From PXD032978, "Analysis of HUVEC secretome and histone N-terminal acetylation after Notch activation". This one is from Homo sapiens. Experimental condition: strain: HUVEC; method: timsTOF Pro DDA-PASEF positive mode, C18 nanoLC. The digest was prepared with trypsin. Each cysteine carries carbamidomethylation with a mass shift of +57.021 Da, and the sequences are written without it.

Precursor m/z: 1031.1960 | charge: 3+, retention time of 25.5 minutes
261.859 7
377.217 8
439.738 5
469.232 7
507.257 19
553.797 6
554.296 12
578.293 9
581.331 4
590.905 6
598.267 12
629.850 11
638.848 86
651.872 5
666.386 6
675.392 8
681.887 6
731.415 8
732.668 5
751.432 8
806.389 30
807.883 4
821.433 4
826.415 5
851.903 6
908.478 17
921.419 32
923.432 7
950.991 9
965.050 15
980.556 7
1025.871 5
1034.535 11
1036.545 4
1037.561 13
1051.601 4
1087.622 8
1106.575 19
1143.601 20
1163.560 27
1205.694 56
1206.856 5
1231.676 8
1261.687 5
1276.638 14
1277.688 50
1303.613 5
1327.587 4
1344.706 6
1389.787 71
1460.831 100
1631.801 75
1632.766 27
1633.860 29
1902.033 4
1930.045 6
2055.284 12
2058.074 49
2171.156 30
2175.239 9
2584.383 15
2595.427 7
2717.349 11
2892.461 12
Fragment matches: 439.738 -> b9^2, 469.232 -> int PEEL, 507.257 -> y4, 553.797 -> b11^2, 578.293 -> y5, 598.267 -> int PEELE, 629.850 -> b13-18^2, 638.848 -> b13^2, 675.392 -> b7-18, 806.389 -> y7, 807.883 -> y14-17^2, 851.903 -> y15^2, 908.478 -> b18^2, 921.419 -> y8, 1106.575 -> b11, 1143.601 -> b22^2, 1163.560 -> y10, 1276.638 -> y11, 1389.787 -> b14, 1460.831 -> b15, 2058.074 -> b20, 2171.156 -> b21
ID: KGPAPELQGVEVALAPEELELDPMAMTQK - very likely, 90%
Protein: Splicing factor 3B subunit 2 (SF3B2, Q13435)
Organism: Homo sapiens
Precursor neutral mass: 3090.566 Da